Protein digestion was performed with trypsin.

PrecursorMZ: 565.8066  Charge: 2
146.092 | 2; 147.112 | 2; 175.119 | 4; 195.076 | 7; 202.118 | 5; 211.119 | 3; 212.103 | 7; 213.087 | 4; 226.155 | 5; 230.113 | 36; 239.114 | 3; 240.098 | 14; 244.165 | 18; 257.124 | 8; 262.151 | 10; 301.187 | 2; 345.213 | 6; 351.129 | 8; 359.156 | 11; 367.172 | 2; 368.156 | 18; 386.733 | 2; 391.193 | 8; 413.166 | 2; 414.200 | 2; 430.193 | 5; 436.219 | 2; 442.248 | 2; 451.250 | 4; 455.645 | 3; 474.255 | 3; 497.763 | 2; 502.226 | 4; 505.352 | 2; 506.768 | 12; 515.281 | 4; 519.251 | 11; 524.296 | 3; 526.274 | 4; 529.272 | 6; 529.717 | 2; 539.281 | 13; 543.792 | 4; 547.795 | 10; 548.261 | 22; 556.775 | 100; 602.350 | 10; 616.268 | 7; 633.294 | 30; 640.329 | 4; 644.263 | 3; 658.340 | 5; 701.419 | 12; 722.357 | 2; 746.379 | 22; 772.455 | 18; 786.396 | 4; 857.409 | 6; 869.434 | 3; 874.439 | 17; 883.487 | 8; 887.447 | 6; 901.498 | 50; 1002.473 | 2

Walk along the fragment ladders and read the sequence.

The precursor m/z of 565.8066 at charge 2+ translates to a neutral mass of 1129.599 Da.

From a start of water plus a proton (19.018), the y ions read from the C-terminal end:
y1 147.112: +128.094 = K
y2 244.165: +97.053 = P
y3 345.213: +101.048 = T
y4 474.255: +129.042 = E
y5 602.350: +128.095 = K
y6 701.419: +99.069 = V
y7 772.455: +71.036 = A
y8 901.498: +129.043 = E
Step from the final y ion to the whole peptide (MH+): 229.11 = a gap that may be Q + T (this step gives no order)

b ladder (N-terminus first), start = proton (1.007):
b2 230.113: +229.106 = a gap that may be Q + T (this step gives no order)
b3 359.156: +129.043 = E
b4 430.193: +71.037 = A
b 786.396: +356.203 = an open gap
b 887.447: +101.051 = T
Final b -> MH+ less water: 225.15 = a gap that may be K + P (this step gives no order)

The steps fix [229.106]EAVKETPK, where a mass stands for residues that they leave open.

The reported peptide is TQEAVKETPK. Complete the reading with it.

TQ weighs 229.106, for the gap of 229.106.
Whole peptide: calculated 1129.598 Da, measured 1129.599.

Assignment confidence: very strong
Peak labels: 147.112 = y1; 202.118 = a2; 212.103 = b2-H2O; 213.087 = b2-NH3; 226.155 = y2-H2O; 230.113 = b2; 244.165 = y2; 345.213 = y3; 359.156 = b3; 386.733 = y7^2+; 413.166 = b4-NH3; 430.193 = b4; 442.248 = y8-H2O^2+; 451.250 = y8^2+; 474.255 = y4; 506.768 = y9-NH3^2+; 515.281 = y9^2+; 602.350 = y5; 640.329 = b6-NH3; 701.419 = y6; 772.455 = y7; 786.396 = b7; 869.434 = b8-H2O; 883.487 = y8-H2O; 887.447 = b8; 901.498 = y8
Probably mixed in: QQQLNQESR/2 at m/z 565.78, with 175.119 = y1; 257.124 = b2; 262.151 = y2; 391.193 = y3; 519.251 = y4; 633.294 = y5; 746.379 = y6; 874.439 = y7